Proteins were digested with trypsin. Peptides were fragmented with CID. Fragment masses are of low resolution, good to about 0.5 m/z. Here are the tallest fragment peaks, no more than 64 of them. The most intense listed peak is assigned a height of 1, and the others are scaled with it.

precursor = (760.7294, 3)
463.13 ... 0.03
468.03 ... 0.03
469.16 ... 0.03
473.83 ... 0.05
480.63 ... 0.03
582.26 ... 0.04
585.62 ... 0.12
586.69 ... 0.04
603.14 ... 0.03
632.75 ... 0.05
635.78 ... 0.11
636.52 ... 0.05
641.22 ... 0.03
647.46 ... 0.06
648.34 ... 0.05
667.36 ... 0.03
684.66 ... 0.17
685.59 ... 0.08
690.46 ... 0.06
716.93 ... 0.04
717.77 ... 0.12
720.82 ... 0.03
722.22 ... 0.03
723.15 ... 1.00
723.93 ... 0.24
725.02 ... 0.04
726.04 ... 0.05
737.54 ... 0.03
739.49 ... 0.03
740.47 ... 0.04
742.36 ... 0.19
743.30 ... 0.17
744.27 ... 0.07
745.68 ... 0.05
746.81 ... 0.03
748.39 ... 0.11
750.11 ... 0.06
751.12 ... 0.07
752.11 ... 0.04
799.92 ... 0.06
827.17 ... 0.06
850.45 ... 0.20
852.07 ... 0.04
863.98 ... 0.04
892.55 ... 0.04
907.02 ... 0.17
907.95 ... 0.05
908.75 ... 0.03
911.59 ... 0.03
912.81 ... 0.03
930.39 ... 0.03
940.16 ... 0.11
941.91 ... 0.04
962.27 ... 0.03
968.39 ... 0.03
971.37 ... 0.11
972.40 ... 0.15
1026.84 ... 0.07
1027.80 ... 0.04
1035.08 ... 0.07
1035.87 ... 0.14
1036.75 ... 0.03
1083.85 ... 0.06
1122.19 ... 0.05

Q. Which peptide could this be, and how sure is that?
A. IPQEITDALEPIKDNEEAVR
Probability correct: 99%

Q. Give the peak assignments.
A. 585.62 y10++ | 723.15 y19+++ | 742.36 y13++ | 799.92 y14++ | 850.45 y15++ or b8-H2O | 907.02 y16++ | 971.37 y17++ | 1035.87 y18++

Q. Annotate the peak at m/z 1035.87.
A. At m/z 1035.87 the ion is y18++, which denotes the last 18 residues (QEITDALEPIKDNEEAVR), charge 2+.

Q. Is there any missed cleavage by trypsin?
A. Yes, 1: after K13.

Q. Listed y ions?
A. y10, y13, y14, y16, y17, y18 and y19.

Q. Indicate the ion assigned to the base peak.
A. The m/z 723.15 peak is y19+++, meaning the last 19 residues (PQEITDALEPIKDNEEAVR), charge 3+.